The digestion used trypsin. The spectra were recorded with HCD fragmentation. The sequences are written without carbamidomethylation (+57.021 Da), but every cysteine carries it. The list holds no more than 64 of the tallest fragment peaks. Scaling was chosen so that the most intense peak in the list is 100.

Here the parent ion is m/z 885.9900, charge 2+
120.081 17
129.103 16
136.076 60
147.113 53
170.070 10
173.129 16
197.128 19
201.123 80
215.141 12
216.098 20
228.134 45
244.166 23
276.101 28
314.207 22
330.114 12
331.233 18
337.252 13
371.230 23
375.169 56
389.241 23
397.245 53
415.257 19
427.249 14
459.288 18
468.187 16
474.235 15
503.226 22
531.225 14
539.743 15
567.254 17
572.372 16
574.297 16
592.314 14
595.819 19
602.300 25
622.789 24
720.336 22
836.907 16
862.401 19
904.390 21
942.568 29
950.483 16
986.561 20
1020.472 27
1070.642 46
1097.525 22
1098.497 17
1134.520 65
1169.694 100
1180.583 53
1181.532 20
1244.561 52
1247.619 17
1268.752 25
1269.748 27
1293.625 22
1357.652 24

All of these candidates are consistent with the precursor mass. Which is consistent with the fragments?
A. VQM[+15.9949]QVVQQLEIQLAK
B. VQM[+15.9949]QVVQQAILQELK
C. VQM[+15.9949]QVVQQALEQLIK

Candidate A, VQM[+15.9949]QVVQQLEIQLAK.

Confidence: probable
Next best: VQM[+15.9949]QVVQQLELQLAK - outside chance
Peak assignments, taking the likeliest candidate:
mz,ion
147.113,y1
331.233,y3
459.288,y4
572.372,y5
942.568,y8
1070.642,y9
1169.694,y10
1268.752,y11
228.134,b2
375.169,b3
503.226,b4
602.300,b5
129.103,y1-H2O
201.123,y2-NH3
314.207,y3-NH3
574.297,a5
474.235,internal M[+15.9949]QVV
1269.748,y11 13C